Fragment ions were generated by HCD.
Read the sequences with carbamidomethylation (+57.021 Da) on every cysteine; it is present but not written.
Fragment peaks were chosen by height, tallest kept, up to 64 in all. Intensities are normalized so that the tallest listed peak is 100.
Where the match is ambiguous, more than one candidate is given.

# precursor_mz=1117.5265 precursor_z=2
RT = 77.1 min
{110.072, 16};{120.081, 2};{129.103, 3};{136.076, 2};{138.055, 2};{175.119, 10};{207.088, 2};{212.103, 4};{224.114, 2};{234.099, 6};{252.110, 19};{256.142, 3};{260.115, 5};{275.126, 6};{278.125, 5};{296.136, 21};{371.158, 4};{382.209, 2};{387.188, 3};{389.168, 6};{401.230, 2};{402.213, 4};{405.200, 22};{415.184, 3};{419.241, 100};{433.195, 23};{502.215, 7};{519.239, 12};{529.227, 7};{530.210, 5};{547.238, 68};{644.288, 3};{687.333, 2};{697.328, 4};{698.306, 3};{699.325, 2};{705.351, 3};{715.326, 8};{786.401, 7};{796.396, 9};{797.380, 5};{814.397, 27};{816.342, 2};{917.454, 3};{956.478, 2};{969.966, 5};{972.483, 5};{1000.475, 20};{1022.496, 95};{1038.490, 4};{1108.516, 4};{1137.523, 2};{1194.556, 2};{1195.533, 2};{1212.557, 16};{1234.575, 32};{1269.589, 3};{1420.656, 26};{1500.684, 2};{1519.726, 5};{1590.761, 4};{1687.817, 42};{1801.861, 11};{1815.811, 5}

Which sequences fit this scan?
GTHHNPAVWPDPEVYDPFR - secure, 99%

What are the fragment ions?
110.072 [immonium H], 120.081 [immonium F], 136.076 [immonium Y], 175.119 [y1], 212.103 [int(NP)], 224.114 [int(HN-CO)], 252.110 [int(HN)], 275.126 [int(HH)], 278.125 [b3-H2O], 296.136 [b3], 382.209 [int(NPAV)], 389.168 [int(HHN)], 401.230 [y3-H2O], 402.213 [y3-NH3], 405.200 [a4], 415.184 [b4-H2O], 419.241 [y3], 433.195 [b4], 519.239 [a5], 529.227 [b5-H2O], 530.210 [b5-NH3], 547.238 [b5], 644.288 [b6], 687.333 [a7], 697.328 [y5], 698.306 [b7-NH3], 715.326 [b7], 786.401 [a8], 796.396 [y6], 814.397 [b8], 969.966 [y16^2], 972.483 [a9], 1000.475 [b9], 1022.496 [y8], 1038.490 [y17^2], 1108.516 [prec-H2O^2], 1137.523 [y9], 1194.556 [b11-H2O], 1195.533 [b11-NH3], 1212.557 [b11], 1234.575 [y10], 1420.656 [y11], 1519.726 [y12], 1590.761 [y13], 1687.817 [y14], 1801.861 [y15], 1815.811 [b16]

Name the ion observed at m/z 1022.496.
The m/z 1022.496 peak is y8, meaning the last 8 residues (PEVYDPFR), charge 1+.

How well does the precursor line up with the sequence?
Calculated m/z 1117.5243 implies an error of +1.9 ppm.

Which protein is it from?
Cytochrome P450 4F2 (CYP4F2, P78329), residues 426 to 444; the same sequence is also encoded elsewhere (other genes: 1).

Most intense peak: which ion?
The ion observed at m/z 419.241 is y3. It represents the last 3 residues (PFR), charge 1+.